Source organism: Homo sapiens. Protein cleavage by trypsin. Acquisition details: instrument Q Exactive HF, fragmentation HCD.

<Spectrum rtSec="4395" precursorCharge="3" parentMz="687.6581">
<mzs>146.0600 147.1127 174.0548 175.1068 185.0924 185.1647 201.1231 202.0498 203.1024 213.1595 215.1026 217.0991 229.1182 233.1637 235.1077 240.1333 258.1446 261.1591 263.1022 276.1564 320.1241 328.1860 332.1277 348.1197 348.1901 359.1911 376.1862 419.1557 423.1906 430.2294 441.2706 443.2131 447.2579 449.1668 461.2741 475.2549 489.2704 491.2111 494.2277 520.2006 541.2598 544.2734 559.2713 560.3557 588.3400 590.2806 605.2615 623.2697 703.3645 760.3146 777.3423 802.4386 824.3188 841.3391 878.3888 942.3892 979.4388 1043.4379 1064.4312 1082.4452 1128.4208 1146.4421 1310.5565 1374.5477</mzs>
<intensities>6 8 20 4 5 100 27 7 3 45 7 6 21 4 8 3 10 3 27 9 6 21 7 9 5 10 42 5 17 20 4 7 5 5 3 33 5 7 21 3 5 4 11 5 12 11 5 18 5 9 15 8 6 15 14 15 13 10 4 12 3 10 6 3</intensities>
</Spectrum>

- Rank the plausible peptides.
  VIFDIVDLCTTW[+31.9898]EAM[+15.9949]EK [90%]

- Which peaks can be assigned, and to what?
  [(185.1647, "a2"), (213.1595, "b2"), (376.1862, "int IFD"), (475.2549, "b4"), (201.1231, "int DI-CO"), (263.1022, "int FD"), (494.2277, "y4"), (328.1860, "int DIV"), (229.1182, "int DI"), (430.2294, "y4-CH4SO"), (623.2697, "y5"), (423.1906, "y3"), (942.3892, "y7"), (841.3391, "y6"), (777.3423, "y6-CH4SO"), (878.3888, "y7-CH4SO"), (979.4388, "y8-CH4SO"), (588.3400, "b5"), (1082.4452, "y9-CH4SO"), (559.2713, "y5-CH4SO"), (359.1911, "y3-CH4SO"), (1043.4379, "y8"), (258.1446, "y2-H2O"), (1146.4421, "y9"), (348.1197, "int W[+31.9898]E"), (276.1564, "y2"), (235.1077, "int FD-CO"), (802.4386, "b7"), (147.1127, "y1"), (443.2131, "int DIVD"), (332.1277, "int DLC"), (215.1026, "int VD"), (824.3188, "y6-NH3"), (217.0991, "int LC"), (1310.5565, "y11-CH4SO"), (320.1241, "int TW[+31.9898]"), (419.1557, "int W[+31.9898]EA"), (185.0924, "int TT-H2O"), (449.1668, "int TW[+31.9898]E"), (489.2704, "int IFDI"), (605.2615, "y5-H2O"), (447.2579, "a4"), (441.2706, "int IVDL"), (233.1637, "int IF-CO"), (175.1068, "int TT-CO"), (203.1024, "int TT"), (1374.5477, "y11"), (520.2006, "int TW[+31.9898]EA"), (261.1591, "int IF")]

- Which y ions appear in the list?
  y1, y2, y3, y4, y5, y6, y7, y8, y9 and y11.

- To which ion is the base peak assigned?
  m/z 185.1647: a2, the first 2 residues (VI), charge 1+, minus CO.